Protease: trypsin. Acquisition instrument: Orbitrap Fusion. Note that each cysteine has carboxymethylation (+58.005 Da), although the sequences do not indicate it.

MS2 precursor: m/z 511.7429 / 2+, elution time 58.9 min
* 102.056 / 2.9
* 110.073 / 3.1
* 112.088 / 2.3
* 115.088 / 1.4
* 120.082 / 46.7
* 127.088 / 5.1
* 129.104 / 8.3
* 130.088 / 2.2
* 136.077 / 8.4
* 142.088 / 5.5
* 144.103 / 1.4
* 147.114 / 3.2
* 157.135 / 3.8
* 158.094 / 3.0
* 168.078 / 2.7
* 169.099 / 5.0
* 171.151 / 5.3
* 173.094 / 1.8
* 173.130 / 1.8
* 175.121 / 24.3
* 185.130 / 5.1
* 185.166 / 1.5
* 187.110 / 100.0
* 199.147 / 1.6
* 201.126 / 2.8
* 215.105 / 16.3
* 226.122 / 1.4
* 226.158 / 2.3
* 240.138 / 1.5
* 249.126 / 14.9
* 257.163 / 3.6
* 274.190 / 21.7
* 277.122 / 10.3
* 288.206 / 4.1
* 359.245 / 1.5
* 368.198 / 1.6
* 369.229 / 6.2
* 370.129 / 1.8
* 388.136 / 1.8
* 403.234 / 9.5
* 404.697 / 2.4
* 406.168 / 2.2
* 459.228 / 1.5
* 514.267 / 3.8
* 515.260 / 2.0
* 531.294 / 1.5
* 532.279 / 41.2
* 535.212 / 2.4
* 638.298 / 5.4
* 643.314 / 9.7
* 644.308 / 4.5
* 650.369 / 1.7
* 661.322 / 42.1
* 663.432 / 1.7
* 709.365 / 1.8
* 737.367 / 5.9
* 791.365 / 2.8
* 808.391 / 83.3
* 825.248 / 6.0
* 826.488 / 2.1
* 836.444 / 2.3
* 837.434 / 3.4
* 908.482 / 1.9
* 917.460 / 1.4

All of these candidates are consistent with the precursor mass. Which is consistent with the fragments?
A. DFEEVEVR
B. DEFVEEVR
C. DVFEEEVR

Selected: C, DVFEEEVR.

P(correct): 99%
Annotation: 175.12 -> y1+, 274.19 -> y2+, 403.23 -> y3+, 532.28 -> y4+, 661.32 -> y5+, 808.39 -> y6+, 404.70 -> y6++, 215.11 -> b2+, 158.09 -> y1-NH3+, 257.16 -> y2-NH3+, 514.27 -> y4-H2O+, 643.31 -> y5-H2O+, 791.37 -> y6-NH3+, 187.11 -> a2+, 249.13 -> internal-FE-CO, 277.12 -> internal-FE, 406.17 -> internal-FEE, 535.21 -> internal-FEEE, 102.06 -> E immonium, 112.09 -> R-NH3 immonium, 120.08 -> F immonium